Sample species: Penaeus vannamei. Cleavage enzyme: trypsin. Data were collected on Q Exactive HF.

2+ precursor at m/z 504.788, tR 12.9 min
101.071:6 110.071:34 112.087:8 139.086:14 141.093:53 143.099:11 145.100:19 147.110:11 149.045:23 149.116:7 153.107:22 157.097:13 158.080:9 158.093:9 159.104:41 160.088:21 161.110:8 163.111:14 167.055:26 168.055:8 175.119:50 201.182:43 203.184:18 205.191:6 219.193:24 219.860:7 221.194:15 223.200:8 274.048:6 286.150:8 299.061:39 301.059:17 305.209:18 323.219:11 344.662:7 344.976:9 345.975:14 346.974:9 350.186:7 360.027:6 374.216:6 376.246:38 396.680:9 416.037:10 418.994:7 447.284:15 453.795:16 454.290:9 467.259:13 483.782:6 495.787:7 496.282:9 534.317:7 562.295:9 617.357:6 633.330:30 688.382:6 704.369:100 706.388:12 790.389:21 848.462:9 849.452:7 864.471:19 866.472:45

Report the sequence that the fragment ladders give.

From precursor m/z 504.788 and charge 2+, the neutral mass comes to 1007.561 Da.

Reading from the C-terminal end, the y series starts at water plus a proton (19.018):
y1 175.119: +156.101 = R
y3 374.216: +199.097 = a gap that may be A + Q (this step gives no order)
y5 562.295: +188.079 = a gap that may be G + M, or S + T (this step gives no order)
y6 633.330: +71.035 = A
Step from the final y ion to the whole peptide (MH+): 375.24 = A with the terminal +304.21

b fragments, read from the N-terminus, starting with one proton (1.007):
b1 376.246: +375.239 = A with the terminal +304.21
b2 447.284: +71.038 = A
b3 534.317: +87.033 = S

Across the two ladders, b 534.317 to the complement of y 374.216: 101.04 = T

So far the sequence reads (itraq8)-AAST[199.097 Da]R, with masses in place of the unread parts.

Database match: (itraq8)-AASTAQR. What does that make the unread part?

The gap of 199.097 is AQ, calculated 199.096.
Peptide mass: 1007.567 Da (calculated).

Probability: 95%
Ions assigned: 175.119 = y1 | 374.216 = y3 | 562.295 = y5 | 633.330 = y6 | 376.246 = b1 | 447.284 = b2 | 534.317 = b3 | 158.093 = y1-NH3 | 286.150 = y2-NH3 | 617.357 = b4-H2O | 688.382 = b5-H2O | 495.787 = precursor-H2O^2 | 496.282 = precursor-NH3^2 | 101.071 = imm Q | 112.087 = imm R-NH3